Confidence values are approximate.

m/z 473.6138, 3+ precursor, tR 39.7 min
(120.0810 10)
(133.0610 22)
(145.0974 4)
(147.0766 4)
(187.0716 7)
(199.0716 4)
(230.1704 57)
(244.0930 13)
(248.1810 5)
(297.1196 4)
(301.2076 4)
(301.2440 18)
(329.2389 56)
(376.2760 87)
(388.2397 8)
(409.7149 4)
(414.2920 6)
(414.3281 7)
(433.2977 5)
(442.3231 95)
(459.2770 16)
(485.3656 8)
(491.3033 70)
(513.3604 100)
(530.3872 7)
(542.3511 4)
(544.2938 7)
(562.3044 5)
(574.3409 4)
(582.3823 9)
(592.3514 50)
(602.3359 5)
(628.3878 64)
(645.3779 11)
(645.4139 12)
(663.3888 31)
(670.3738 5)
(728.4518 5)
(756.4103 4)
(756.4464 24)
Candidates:
1. (tmt)-VLADQATDK(tmt) (99%)
Chemical formula: C56[13C]8H109N13[15N]2O20
Precursor error: +0.9 ppm
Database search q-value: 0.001
Order taken from the database: none
Labelled peaks: 376.2760 [y1], 491.3033 [y2], 592.3514 [y3], 663.3888 [y4], 329.2389 [b1], 442.3231 [b2], 513.3604 [b3], 628.3878 [b4], 756.4464 [b5], 574.3409 [y3-18], 645.3779 [y4-18], 301.2440 [a1], 414.3281 [a2], 485.3656 [a3], 728.4518 [a5], 187.0716 [internal AD], 244.0930 [internal DQ], 230.1704 [cleaved tag]

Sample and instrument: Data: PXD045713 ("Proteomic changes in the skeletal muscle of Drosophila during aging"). Species of origin: Drosophila melanogaster. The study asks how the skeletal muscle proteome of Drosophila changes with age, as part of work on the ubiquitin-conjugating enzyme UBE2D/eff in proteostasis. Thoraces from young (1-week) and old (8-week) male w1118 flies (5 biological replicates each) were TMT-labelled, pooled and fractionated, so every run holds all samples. Recorded for this sample: run type: fraction series; strain: w1118; material: thorax (skeletal muscle), male; mixed conditions: age 1 week and 8 weeks; fraction: 15. The protease here was trypsin. How were the spectra acquired? On Orbitrap Fusion, using HCD.